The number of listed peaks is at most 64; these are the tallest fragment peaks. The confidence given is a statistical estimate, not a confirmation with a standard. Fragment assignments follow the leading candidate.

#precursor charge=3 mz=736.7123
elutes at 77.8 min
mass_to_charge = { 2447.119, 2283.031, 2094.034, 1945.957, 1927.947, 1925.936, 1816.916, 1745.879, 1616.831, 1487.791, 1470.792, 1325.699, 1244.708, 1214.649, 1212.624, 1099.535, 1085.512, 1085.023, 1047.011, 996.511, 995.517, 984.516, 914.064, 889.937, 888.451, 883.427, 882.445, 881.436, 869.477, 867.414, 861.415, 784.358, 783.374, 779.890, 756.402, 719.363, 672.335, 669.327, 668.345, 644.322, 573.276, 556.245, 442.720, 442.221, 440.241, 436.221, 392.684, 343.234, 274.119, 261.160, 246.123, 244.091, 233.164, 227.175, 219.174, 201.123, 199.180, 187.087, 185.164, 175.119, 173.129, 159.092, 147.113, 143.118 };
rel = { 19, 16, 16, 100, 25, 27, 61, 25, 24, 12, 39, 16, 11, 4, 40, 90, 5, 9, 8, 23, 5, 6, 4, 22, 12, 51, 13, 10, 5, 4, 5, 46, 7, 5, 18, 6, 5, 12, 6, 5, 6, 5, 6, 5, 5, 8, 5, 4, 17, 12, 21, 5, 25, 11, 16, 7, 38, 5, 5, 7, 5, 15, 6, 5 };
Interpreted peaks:
* 175.119 = y1
* 556.245 = y4
* 669.327 = y5
* 784.358 = y6
* 392.684 = y6++
* 883.427 = y7
* 442.221 = y7++
* 996.511 = y8
* 756.402 = b6
* 869.477 = b7
* 984.516 = b8
* 1099.535 = b9
* 1212.624 = b10
* 1325.699 = b11
* 442.720 = y7++ 13C
Sequences that fit:
* TRLQQELDDLLVDLDHQ[Deamidated]R | moderate, 75%
* none of these | very low, 25%
Observed mass: 2207.115 Da

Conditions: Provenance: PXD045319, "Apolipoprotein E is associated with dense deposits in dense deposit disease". Taxon: Homo sapiens. The sample: material: laser-microdissected glomeruli (FFPE kidney biopsy); clinical group: C3 glomerulonephritis. Digestion was done with trypsin.